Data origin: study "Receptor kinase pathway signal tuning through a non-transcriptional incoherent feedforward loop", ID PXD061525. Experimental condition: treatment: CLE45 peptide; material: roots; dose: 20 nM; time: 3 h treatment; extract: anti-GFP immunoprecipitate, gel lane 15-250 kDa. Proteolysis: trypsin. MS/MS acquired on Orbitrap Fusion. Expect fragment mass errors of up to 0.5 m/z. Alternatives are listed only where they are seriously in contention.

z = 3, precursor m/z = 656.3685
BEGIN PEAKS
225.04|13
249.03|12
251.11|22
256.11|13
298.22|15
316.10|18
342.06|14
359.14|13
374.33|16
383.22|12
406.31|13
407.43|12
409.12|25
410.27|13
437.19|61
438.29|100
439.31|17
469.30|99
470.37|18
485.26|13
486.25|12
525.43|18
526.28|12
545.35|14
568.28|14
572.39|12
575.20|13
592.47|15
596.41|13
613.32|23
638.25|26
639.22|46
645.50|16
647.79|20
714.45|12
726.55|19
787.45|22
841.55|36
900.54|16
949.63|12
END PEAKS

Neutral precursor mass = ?
Result 1966.084 Da; calc: (m/z − 1.00728) × 3.

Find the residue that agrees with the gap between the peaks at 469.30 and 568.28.
Gap of 98.98 observed, consistent with residue mass 99.07 for valine (V).

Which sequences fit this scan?
#1 DSLVC[+57.0215]VLLLIDASVPPQK 99%

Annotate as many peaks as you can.
298.22 b(3)-H2O+, 316.10 b(3)+, 469.30 y(4)+, 470.37 y(4)+ isotope, 568.28 y(5)+, 575.20 b(5)+, 647.79 y(12)++ or b(12)-H2O++, 726.55 y(7)+, 787.45 b(7)+, 841.55 y(8)+, 900.54 b(8)+

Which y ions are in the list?
y4, y5, y7 and y8.

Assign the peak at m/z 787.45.
That peak, m/z 787.45, is b(7)+: the first 7 residues (DSLVCVL), charge 1+.

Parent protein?
GTP-binding protein At2g22870 (EMB2001, O81004), residues 201 to 218 (not unique: other genes encoding it, 2).